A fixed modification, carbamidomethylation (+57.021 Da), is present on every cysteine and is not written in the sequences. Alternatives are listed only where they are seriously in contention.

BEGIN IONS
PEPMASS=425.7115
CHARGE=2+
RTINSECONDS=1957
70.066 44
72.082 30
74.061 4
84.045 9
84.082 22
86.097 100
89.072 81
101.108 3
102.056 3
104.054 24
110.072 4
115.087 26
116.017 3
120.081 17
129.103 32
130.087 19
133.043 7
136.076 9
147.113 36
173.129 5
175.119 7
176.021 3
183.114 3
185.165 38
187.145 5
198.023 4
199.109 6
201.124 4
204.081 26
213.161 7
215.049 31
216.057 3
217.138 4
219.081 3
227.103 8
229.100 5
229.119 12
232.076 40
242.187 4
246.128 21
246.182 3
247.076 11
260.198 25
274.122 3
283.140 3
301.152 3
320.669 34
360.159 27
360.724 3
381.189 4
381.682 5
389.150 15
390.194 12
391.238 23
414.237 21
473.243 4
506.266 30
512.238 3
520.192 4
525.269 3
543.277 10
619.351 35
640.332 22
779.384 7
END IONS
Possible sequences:
1. ACIDMLK | 99%
Modified residues: only the fixed ones | Formula: C35H63N9O11S2 | Cleavages seen: 6 of 6 | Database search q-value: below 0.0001 | Protein match: Uncharacterized protein (FUG_LOCUS431662, A0A2H3FHS0) | Species: Gibberella zeae | Precursor neutral mass: 849.408 Da | Order not fixed by the main ion series: none
Interpreted peaks: 84.082: imm. K-NH3, 86.097: imm. L/I, 101.108: imm. K, 104.054: imm. M, 129.103: y1-H2O, 130.087: y1-NH3, 133.043: imm. C(cam), 147.113: y1, 204.081: a2, 232.076: b2, 242.187: y2-H2O, 260.198: y2, 360.159: internal IDM, 381.189: y6-H2O^2, 381.682: y6-NH3^2, 389.150: internal CID, 390.194: y6^2, 391.238: y3, 473.243: internal IDML, 506.266: y4, 520.192: internal CIDM, 619.351: y5, 779.384: y6

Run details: The sample was prepared from Fusarium graminearum. Conditions of this sample: extract: stress granule-enriched fraction. The enzyme used for digestion was trypsin. Acquired on Q Exactive.